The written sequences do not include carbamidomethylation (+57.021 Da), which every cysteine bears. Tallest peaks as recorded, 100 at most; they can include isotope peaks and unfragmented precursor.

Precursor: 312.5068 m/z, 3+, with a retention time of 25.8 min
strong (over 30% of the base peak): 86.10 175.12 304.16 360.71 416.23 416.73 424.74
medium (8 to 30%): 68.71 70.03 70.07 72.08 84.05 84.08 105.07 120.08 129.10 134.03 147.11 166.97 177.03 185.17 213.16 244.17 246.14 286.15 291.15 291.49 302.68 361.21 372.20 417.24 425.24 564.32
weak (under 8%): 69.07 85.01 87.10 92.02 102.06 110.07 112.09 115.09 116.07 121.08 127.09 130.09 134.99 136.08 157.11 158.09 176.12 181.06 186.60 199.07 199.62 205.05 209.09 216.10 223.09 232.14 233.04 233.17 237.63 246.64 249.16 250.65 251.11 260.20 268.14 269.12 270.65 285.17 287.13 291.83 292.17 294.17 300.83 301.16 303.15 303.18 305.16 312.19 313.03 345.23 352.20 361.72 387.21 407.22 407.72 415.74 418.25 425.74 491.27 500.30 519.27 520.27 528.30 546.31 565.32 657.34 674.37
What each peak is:
imm. E-H2O	84.05
imm. L/I	86.10
imm. L/I M+1	87.10
imm. E	102.06
imm. R-NH3	112.09
imm. F	120.08
imm. F M+1	121.08
y1-H2O	157.11
y1-NH3	158.09
y1	175.12
y1 M+1	176.12
b3 2+	186.60
b2-NH3	199.07
b2	216.10
QR internal	285.17
y2-H2O	286.15
y2	304.16
y2 M+1	305.16
y5-NH3 2+	352.20
y5 2+	360.71
y5 2+ M+1	361.21
y5 2+ M+2	361.72
b3	372.20
y6-H2O 2+	415.74
y6-NH3 2+	416.23
y6-NH3 2+ M+1	416.73
y6 2+	424.74
y6 2+ M+1	425.24
y6 2+ M+2	425.74
a4	491.27
b4	519.27
b4 M+1	520.27
y4-H2O	546.31
y4	564.32
y4 M+1	565.32
Leading candidate: SQRFIER
Probability: 99%
Modifications: none | Precursor mass error: +0.1 ppm | Share of listed intensity explained: 58% | Backbone bonds with an ion: 6 of 6 | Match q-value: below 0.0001 | Precursor neutral mass: 934.499 Da | Order taken from the database: none

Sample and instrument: Sample: Mus musculus. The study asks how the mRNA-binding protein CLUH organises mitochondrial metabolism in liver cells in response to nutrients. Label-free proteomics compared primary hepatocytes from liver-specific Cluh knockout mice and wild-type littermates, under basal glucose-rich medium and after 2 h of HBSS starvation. Sample conditions: material: primary hepatocytes; genotype: liver-specific Cluh knockout. Proteins were subjected to digestion with trypsin. The measurements used Q Exactive as the mass spectrometer and HCD for fragmentation.